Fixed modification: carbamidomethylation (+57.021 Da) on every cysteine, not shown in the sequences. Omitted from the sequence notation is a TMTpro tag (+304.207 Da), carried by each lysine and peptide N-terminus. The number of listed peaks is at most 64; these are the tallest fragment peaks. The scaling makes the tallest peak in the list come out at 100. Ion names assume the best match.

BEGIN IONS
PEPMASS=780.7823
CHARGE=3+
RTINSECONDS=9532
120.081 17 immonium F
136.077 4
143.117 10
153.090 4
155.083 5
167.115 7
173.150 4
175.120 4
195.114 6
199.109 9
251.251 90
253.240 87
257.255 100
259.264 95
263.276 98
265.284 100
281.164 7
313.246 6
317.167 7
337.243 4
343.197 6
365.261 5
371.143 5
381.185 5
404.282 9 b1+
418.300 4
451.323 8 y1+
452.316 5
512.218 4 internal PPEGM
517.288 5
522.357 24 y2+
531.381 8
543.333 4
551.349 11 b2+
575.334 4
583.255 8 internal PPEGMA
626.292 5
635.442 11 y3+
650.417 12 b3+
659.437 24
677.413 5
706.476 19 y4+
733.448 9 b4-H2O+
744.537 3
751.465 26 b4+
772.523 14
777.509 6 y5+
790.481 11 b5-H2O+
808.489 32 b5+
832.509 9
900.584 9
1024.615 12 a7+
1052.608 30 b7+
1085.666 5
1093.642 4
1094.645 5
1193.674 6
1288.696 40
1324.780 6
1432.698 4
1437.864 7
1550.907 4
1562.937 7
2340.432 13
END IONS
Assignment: VFVTGPFPPEGMAALAK (very strong)
Modified residues: only the fixed ones
Chemical formula: C98[13C]14H176N20[15N]4O27S
Calculated monoisotopic mass: 2339.3209 Da
Mass error: +1.8 ppm
Intensity explained: 22%
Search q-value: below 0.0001
Source protein: Glyoxylate reductase/hydroxypyruvate reductase (Grhpr, A0A3L7I372)
Position in protein: 9-25
Organism: Cricetulus griseus
Neutral mass: 2339.325 Da

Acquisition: The specimen is from Cricetulus griseus. Sample conditions: run type: fraction series; strain: CHO-K1 GS; material: cells; extract: tryptic peptides, high pH reversed-phase fraction; fraction: fraction 4. Cleavage enzyme: trypsin. The measurements were made on timsTOF Pro.